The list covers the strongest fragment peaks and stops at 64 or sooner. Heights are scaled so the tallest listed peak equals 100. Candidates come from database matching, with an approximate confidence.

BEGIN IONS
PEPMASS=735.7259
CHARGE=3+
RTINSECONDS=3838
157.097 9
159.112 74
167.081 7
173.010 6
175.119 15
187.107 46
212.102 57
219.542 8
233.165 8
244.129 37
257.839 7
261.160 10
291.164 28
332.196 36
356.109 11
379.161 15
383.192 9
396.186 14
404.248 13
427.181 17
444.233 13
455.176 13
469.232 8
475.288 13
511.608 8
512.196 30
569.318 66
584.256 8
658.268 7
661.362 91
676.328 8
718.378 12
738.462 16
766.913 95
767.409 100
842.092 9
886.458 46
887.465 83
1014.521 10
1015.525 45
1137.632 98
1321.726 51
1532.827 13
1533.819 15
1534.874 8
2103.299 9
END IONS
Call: SVGASTGIPNPSPGSSAPQKPLR (90%)
PTMs: none; Chemical formula: C94H157N29O32; Theoretical neutral mass: 2204.1549 Da; Intensity explained: 62%; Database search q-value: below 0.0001; Organism: Mus musculus
Matched peaks: 767.409 -> y15^2 isotope, 1137.632 -> y11, 766.913 -> y15^2, 661.362 -> y13^2, 159.112 -> a2, 569.318 -> y11^2, 212.102 -> int PN, 1321.726 -> y13, 187.107 -> b2, 244.129 -> b3, 738.462 -> y6, 175.119 -> y1, 1533.819 -> y15 isotope, 396.186 -> int PNPS, 1532.827 -> y15, 718.378 -> y14^2, 157.097 -> int VG

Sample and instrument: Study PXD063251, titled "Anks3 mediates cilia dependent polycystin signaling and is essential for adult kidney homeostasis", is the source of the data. The sample analysed here came from Mus musculus. The sample: strain: Pkd1 flox/flox; Pax8rtTA; TetOCre; material: primary kidney cell culture; extract: anti-Anks3 immunoprecipitate, 75 kDa gel band. Digestion enzyme: trypsin. What were the spectra measured on? Q Exactive Plus.